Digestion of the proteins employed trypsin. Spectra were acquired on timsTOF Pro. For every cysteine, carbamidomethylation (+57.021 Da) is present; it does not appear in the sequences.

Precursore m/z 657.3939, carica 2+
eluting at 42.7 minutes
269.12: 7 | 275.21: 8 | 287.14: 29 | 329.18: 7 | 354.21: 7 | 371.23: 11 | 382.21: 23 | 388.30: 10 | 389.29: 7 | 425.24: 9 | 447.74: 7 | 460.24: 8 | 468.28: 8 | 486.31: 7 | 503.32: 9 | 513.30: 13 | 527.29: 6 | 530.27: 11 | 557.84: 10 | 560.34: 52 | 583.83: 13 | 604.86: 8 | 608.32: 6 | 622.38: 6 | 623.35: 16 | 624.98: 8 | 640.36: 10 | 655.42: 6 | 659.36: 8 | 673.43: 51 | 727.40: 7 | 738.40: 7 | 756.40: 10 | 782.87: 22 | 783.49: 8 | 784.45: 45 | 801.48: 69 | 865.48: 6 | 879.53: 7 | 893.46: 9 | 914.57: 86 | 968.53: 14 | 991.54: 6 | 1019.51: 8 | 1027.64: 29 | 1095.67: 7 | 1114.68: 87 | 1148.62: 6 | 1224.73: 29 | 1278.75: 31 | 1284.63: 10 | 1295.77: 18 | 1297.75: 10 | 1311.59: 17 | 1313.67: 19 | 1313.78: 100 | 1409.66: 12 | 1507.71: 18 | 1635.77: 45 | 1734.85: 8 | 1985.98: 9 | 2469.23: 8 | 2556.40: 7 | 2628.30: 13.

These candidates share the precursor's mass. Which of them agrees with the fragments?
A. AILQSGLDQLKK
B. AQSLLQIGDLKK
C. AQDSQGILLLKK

Select B (AQSLLQIGDLKK).

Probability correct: 0.99
Marked peaks: 1313.78 is precursor; 1114.68 is y10; 914.57 is y8; 801.48 is y7; 560.34 is y5; 673.43 is y6; 784.45 is y7-17; 1027.64 is y9; 1224.73 is y11-18; 287.14 is b3; 382.21 is b4-18; 623.35 is b6-18; 513.30 is b5; 388.30 is y3; 557.84 is y10^2; 503.32 is y4; 275.21 is y2; 269.12 is b3-18; 329.18 is internal-QSL; 655.42 is y6-18